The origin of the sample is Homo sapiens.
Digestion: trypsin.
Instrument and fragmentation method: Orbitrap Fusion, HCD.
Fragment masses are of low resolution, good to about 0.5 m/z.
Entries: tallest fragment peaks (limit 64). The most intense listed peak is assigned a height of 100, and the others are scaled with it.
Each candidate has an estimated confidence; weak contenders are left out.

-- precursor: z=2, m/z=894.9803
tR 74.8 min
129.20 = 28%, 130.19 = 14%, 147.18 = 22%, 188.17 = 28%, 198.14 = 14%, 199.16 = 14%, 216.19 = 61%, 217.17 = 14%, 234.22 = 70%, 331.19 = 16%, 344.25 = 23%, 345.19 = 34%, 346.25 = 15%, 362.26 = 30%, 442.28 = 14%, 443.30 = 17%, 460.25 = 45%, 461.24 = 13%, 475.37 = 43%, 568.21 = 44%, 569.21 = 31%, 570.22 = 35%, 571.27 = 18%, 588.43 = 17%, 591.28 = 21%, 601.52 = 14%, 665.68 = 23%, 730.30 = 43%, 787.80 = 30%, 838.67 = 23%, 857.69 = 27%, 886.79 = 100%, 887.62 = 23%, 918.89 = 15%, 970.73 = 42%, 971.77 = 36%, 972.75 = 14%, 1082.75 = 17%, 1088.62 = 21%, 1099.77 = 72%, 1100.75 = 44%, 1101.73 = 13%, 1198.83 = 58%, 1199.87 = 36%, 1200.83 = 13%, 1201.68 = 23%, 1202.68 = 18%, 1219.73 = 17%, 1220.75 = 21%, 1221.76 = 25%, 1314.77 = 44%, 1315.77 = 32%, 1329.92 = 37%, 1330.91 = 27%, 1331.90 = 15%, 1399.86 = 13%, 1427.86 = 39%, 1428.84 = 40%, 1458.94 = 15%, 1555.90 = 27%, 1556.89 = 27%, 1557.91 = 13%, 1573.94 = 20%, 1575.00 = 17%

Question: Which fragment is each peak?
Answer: 147.18 y(1) +K; 234.22 y(2) +S; 362.26 y(3) +Q; 475.37 y(4) +L; 588.43 y(5) +L; 857.69 y(7) +RI; 970.73 y(8) +L; 1099.77 y(9) +E; 1198.83 y(10) +V; 1329.92 y(11) +M; 665.68 y(11)²⁺; 1458.94 y(12) +E; 730.30 y(12)²⁺; 1573.94 y(13) +D; 787.80 y(13)²⁺; 216.19 b(2) +NT; 331.19 b(3) +D; 460.25 b(4) +E; 591.28 b(5) +M; 1088.62 b(9); 1201.68 b(10) +I; 601.52 b(10)²⁺; 1314.77 b(11) +L; 1427.86 b(12) +L; 1555.90 b(13) +Q; 129.20 y(1)-H2O; 344.25 y(3)-H2O; 1082.75 y(9)-NH3; 198.14 b(2)-H2O; 199.16 b(2)-NH3; 442.28 b(4)-H2O; 443.30 b(4)-NH3; 188.17 a(2); 1399.86 a(12); 461.24 b(4) M+1; 1100.75 y(9) M+1; 1199.87 y(10) M+1; 1202.68 b(10) M+1; 1315.77 b(11) M+1; 1330.91 y(11) M+1; 1428.84 b(12) M+1; 1575.00 y(13) M+1

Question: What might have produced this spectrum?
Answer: NTDEMVELRILLQSK
Probability correct: 0.99